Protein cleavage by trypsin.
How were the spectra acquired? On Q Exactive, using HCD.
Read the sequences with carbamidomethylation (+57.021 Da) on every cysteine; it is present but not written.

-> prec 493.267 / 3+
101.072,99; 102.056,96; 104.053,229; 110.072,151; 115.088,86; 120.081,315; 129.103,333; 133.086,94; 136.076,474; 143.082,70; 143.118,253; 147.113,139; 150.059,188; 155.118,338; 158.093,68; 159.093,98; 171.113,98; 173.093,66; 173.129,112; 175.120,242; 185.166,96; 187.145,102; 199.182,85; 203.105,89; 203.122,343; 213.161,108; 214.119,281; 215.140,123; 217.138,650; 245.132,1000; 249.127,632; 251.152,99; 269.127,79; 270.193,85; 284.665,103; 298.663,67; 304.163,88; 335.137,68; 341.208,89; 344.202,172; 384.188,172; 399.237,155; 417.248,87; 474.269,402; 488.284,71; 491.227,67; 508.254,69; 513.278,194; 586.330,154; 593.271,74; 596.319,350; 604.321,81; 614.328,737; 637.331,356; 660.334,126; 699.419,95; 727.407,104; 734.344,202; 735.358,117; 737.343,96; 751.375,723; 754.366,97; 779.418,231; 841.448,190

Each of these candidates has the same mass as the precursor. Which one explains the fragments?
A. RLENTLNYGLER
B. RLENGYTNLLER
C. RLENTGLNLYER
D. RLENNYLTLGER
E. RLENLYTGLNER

Final answer: A, RLENTLNYGLER.

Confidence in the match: 90%
Peak labels:
175.120 y1 +R
304.163 y2 +E
417.248 y3 +L
474.269 y4 +G
637.331 y5 +Y
751.375 y6 +N
270.193 b2 +RL
399.237 b3 +E
513.278 b4 +N
614.328 b5 +T
727.407 b6 +L
841.448 b7 +N
158.093 y1-NH3
734.344 y6-NH3
596.319 b5-H2O
298.663 b5-H2O++
586.330 a5
699.419 a6
335.137 int NYG
102.056 imm. E
136.076 imm. Y